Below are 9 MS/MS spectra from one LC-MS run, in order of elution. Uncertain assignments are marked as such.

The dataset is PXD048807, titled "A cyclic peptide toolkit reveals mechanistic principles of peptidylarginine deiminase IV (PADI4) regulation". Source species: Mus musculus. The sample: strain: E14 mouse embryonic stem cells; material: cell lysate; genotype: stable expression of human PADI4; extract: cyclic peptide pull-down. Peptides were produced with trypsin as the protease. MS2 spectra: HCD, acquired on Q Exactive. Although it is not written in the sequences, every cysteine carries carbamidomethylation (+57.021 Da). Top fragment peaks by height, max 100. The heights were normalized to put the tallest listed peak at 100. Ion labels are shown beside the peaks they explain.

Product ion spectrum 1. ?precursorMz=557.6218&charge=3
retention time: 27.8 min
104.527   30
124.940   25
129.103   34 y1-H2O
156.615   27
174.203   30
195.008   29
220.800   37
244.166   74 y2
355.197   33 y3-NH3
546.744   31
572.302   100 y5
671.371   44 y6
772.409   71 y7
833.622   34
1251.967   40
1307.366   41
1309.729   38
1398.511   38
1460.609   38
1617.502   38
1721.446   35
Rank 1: QANKADAAQTVAEQPK isolated at M+1
Est. probability: 90%

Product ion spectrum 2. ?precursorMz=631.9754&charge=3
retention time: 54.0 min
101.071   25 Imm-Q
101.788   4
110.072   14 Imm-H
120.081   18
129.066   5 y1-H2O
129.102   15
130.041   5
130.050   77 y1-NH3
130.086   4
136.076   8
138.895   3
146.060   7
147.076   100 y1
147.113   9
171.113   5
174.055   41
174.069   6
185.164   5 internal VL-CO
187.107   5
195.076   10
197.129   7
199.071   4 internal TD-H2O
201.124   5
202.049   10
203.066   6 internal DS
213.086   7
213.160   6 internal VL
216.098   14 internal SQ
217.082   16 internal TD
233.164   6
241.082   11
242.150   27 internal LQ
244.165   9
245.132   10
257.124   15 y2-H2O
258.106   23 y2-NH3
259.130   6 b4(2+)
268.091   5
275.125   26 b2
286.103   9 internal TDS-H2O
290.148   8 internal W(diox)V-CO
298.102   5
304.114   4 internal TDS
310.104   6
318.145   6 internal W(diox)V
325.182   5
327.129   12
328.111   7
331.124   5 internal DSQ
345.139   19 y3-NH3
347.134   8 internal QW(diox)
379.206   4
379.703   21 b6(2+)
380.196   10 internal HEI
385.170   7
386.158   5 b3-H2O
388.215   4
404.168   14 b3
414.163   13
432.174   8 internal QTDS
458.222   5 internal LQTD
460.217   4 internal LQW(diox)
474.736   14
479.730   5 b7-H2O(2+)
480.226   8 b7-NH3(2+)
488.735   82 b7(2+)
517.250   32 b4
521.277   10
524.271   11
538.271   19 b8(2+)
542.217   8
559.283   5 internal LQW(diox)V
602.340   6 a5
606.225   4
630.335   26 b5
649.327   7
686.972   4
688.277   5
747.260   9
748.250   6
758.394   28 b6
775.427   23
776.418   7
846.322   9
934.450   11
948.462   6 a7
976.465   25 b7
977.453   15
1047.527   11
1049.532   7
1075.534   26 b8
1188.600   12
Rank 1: HHEILQW(diox)VLQTDSQQ
Est. probability: 90%

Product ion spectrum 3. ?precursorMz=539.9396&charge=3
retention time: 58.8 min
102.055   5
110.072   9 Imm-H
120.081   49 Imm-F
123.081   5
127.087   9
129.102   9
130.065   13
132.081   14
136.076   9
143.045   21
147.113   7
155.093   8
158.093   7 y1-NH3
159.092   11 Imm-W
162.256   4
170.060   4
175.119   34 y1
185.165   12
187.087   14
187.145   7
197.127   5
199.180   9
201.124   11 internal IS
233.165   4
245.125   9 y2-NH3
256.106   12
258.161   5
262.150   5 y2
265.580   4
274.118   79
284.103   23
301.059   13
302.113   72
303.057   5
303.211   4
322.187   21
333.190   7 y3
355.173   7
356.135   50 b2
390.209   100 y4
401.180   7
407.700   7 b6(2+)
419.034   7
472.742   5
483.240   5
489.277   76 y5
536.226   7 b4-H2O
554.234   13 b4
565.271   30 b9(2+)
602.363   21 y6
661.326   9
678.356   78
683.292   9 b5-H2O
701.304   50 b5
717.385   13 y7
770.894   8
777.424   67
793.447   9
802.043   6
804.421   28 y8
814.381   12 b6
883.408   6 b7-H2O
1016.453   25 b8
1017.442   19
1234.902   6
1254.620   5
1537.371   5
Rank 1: HW(diox)PTFISDIVGASR
Est. probability: 85%
Could also be: something else (15%)

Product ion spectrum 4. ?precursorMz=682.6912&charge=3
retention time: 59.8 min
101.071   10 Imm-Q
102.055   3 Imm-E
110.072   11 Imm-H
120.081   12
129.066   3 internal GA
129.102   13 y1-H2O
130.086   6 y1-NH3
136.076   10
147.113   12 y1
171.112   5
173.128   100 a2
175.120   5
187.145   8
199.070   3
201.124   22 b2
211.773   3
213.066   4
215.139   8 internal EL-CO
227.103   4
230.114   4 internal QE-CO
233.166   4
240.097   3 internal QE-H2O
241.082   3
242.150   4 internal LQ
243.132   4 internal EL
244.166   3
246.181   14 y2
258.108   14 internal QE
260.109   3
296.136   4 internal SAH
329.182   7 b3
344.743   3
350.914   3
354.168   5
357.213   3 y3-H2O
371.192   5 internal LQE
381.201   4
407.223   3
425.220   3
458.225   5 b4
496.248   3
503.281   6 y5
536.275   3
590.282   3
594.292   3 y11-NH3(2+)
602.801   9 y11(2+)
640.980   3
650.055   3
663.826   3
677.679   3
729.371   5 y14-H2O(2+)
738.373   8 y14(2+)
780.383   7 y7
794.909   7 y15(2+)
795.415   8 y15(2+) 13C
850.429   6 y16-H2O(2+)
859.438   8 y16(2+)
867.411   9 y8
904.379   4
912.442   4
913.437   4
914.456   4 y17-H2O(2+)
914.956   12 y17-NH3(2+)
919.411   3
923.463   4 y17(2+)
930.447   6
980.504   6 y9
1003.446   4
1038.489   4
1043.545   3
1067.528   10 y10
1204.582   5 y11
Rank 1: SLQELLSAHSLSSW(kyn)GAEVK
Est. probability: 85%
Could also be: something else (15%)

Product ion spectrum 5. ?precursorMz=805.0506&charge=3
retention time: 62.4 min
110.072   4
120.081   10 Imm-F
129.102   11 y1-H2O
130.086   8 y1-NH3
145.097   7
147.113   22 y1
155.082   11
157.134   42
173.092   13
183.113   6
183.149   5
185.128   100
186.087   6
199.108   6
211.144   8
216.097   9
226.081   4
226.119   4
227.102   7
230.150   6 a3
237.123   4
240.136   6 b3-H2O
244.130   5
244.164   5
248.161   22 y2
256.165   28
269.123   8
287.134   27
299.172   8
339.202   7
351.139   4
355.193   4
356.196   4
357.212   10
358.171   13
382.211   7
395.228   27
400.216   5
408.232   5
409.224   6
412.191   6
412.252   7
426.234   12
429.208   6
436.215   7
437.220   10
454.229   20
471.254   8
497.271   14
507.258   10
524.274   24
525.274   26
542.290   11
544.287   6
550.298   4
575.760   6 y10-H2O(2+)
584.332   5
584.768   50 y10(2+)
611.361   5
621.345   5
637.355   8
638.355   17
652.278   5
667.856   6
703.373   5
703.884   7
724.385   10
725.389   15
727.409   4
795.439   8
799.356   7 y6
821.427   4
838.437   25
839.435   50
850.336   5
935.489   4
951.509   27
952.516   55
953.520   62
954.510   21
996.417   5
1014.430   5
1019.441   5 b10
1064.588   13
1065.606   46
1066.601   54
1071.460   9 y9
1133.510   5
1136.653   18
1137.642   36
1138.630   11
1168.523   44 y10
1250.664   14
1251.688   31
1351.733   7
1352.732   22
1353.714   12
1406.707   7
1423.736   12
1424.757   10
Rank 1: GSLSSCLQEGLIPGSQFW(diox)DATK
Est. probability: 35%
Could also be: something else (65%)

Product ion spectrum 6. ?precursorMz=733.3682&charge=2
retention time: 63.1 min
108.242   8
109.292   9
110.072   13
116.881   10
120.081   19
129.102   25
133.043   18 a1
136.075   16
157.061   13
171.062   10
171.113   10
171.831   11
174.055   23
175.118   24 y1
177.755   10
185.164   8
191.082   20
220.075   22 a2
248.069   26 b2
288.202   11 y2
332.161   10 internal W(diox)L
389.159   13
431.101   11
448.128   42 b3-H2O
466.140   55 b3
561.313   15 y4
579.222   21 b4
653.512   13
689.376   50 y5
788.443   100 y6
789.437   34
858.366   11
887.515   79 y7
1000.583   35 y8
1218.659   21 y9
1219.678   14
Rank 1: CSW(diox)LVVQCLLR
Est. probability: 90%

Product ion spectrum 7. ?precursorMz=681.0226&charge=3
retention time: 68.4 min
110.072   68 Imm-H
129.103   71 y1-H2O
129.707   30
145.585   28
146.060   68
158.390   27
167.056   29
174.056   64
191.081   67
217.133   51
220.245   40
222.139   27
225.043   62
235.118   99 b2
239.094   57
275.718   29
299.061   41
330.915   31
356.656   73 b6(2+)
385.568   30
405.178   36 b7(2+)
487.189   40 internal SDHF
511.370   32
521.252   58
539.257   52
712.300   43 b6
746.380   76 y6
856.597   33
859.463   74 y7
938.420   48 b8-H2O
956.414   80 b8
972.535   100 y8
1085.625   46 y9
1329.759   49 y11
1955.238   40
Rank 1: HPASEW(kyn)PFLIISDHFLK
Est. probability: 35%
Could also be: something else (65%)

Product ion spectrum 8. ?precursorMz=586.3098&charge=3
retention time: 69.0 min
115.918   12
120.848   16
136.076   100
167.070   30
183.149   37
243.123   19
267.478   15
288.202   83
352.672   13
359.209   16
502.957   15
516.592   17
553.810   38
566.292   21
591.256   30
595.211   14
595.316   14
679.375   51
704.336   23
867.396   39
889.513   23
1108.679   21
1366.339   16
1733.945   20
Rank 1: unidentified

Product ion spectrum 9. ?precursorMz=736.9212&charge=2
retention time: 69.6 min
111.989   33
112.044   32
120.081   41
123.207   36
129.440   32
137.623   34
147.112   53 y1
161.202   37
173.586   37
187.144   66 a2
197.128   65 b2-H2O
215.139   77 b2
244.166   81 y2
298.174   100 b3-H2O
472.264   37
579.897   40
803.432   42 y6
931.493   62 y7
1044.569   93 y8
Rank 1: ITTLLQW(diox)LDLPK
Est. probability: 85%
Could also be: something else (15%)